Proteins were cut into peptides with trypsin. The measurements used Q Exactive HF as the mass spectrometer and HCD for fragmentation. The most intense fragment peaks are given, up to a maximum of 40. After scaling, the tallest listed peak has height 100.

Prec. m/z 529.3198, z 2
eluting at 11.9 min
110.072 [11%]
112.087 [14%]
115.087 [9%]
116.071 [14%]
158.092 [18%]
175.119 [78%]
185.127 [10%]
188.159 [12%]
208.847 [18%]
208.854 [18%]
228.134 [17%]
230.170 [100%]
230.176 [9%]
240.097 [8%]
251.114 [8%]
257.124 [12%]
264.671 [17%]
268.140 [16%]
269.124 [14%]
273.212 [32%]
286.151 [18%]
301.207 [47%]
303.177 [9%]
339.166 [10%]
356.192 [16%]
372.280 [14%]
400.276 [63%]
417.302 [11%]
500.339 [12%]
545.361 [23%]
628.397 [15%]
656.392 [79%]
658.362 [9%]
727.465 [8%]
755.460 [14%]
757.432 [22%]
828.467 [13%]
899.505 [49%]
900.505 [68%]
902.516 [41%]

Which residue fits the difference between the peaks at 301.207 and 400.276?
Subtraction gives 99.069, which matches the residue mass of valine (V) (99.068).

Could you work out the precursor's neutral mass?
Result 1056.625 Da; calc: (m/z − 1.00728) × 2.

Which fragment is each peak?
y(1) +R 175.12; y(2) +Q 303.18; y(5) +QQV 658.36; y(6) +V 757.43; b(1) +[TMT6plex]-A 301.21; b(2) +V 400.28; b(4) +QQ 656.39; b(5) +V 755.46; y(1)-17 158.09; y(2)-17 286.15; a(1) 273.21; a(2) 372.28; a(3) 500.34; a(4) 628.40; a(5) 727.47; int. VQ 228.13; int. QQ 257.12; int. VQQ 356.19; immonium R-17 112.09; cleaved tag 230.17

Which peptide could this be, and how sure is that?
- [TMT6plex]-AVQQVQR | 0.98